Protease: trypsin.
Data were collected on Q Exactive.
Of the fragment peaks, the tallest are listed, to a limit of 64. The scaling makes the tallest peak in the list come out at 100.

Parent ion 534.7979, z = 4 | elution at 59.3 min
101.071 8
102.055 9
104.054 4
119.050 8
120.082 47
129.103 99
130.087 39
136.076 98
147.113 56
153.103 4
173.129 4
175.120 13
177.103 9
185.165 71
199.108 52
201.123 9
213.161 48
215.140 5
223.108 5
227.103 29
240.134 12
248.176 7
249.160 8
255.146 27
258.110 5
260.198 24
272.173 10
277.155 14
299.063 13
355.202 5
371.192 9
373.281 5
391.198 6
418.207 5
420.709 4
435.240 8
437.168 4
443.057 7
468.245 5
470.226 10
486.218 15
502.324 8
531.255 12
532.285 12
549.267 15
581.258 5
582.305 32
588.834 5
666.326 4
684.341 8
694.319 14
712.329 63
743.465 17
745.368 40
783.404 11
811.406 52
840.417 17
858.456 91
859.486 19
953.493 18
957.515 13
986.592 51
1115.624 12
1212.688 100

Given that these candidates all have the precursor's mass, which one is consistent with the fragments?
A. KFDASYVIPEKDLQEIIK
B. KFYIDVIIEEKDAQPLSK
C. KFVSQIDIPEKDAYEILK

The answer is A. b and y ions matched: 12 for A, 1 for B and 4 for C.

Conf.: secure, 99%
Fragment annotation:
y_1	147.113
y_2	260.198
y_3	373.281
y_4	502.324
y_6	743.465
y_8	986.592
y_9	1115.624
y_10	1212.688
b_3	391.198
b_5	549.267
b_6	712.329
b_7	811.406
y_1-H2O	129.103
y_1-NH3	130.087
b_4-NH3++	223.108
b_5-H2O	531.255
b_6-H2O	694.319
a_2	248.176
a_6	684.341
a_7	783.404
internal-VI-CO	185.165
internal-PE-CO	199.108
internal-VI	213.161
internal-PE	227.103
internal-QE	258.110
internal-LQE	371.192
internal-DASY	437.168
internal-PEKD	470.226
internal-DLQE	486.218
immonium Q	101.071
immonium E	102.055
immonium F	120.082
immonium Y	136.076